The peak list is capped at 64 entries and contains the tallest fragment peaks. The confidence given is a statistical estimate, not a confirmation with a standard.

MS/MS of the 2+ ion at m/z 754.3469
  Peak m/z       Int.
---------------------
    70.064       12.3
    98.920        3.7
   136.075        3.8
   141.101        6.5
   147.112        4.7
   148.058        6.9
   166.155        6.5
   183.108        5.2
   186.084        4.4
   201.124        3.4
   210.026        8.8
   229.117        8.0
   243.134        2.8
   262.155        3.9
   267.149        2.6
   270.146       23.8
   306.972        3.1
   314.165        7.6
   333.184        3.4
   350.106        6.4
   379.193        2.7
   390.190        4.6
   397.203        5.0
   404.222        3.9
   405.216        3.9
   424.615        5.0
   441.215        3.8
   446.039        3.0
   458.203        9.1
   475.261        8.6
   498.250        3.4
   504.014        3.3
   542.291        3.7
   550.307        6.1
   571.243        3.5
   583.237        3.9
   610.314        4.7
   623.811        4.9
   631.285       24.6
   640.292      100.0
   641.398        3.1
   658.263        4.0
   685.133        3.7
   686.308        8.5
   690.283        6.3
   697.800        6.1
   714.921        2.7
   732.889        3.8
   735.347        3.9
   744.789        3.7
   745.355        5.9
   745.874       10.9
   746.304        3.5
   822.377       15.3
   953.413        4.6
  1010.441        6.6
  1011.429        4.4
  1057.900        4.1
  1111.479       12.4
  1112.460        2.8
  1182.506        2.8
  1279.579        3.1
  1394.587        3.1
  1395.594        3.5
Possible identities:
  IDPATGMSMEAAASR	secure, 99%
PTMs: none
Calculated monoisotopic mass: 1506.6807 Da
From protein: Ribulose bisphosphate carboxylase (rbcL, I3R375)
Observed mass: 1506.679 Da
Assigned peaks: 70.064 imm P | 201.124 a2+ | 229.117 b2+ | 262.155 y2+ | 333.184 y3+ | 379.193 b4-H2O+ | 397.203 b4+ | 404.222 y4+ | 458.203 int(PATGM) | 475.261 y5+ | 498.250 b5+ | 583.237 y12-NH3++ | 631.285 y13-H2O++ | 640.292 y13++ | 686.308 b7+ | 697.800 y14++ | 735.347 y7+ | 745.355 prec-H2O++ | 822.377 y8+ | 953.413 y9+ | 1010.441 y10+ | 1111.479 y11+ | 1182.506 y12+ | 1279.579 y13+ | 1394.587 y14+ | 1395.594 y14+ iso1

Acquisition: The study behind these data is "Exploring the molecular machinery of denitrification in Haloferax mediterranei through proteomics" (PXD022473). Source organism: Haloferax mediterranei ATCC 33500. Recorded for this sample: strain: R-4 (ATCC 33500); material: membrane fraction (detergent micelles); genotype: wild type; treatment: anaerobic with 50 mM nitrate (denitrifying); time: 6 days anaerobic incubation; medium: 20% salt water with 0.5% yeast extract; extract: Triton X-100 solubilised membrane proteins; method: reversed-phase peptide LC, positive ESI QTOF, Auto MS/MS. Cleavage enzyme: trypsin. Ion dissociation was performed by CID.